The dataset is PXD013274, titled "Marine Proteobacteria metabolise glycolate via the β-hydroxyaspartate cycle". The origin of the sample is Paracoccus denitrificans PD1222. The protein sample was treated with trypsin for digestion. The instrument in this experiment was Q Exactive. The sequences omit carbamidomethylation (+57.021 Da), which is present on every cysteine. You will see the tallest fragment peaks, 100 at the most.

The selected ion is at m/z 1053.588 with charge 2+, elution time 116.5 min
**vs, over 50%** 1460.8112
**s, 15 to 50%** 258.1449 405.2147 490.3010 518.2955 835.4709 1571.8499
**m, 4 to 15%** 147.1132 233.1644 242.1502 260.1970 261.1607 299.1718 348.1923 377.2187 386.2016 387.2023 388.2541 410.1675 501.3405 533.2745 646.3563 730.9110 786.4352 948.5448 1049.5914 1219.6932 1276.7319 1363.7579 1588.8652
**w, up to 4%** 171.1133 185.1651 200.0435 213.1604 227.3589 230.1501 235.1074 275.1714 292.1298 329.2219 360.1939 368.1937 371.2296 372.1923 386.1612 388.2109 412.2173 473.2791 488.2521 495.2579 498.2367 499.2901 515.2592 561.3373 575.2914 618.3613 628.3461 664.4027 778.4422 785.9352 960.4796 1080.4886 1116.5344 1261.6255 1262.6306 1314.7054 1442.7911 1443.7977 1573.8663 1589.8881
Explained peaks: 147.1132 y1, 260.1970 y2, 388.2541 y4, 501.3405 y5, 664.4027 y6, 778.4422 y7, 835.4709 y8, 948.5448 y9, 1049.5914 y10, 1219.6932 y12, 1276.7319 y13, 1363.7579 y14, 1460.8112 y15, 730.9110 y15^2, 1588.8652 y16, 261.1607 b2, 348.1923 b3, 405.2147 b4, 518.2955 b5, 646.3563 b6, 1442.7911 b15, 371.2296 y4-17, 1443.7977 y15-17, 1571.8499 y16-17, 785.9352 y16-18^2, 786.4352 y16-17^2, 387.2023 b4-18, 628.3461 b6-18, 233.1644 a2, 377.2187 a4, 490.3010 a5, 618.3613 a6, 171.1133 internal GI, 235.1074 internal FS, 242.1502 internal IQ, 258.1449 internal SGI, 292.1298 internal FSG, 299.1718 internal GIQ, 386.2016 internal SGIQ, 412.2173 internal PSGGL
Proposed peptide: IFSGIQPSGGLTLGNYLGALK (0.99)
Modifications: none
Elemental formula: C97H156N24O28
Bonds covered: 17 of 20
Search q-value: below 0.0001
Protein: Tryptophan--tRNA ligase (trpS, A1B925)
Location: 9-29
Observed mass: 2105.161 Da
Stretches of unproven order: I1-F2, G10-L11, G18-A19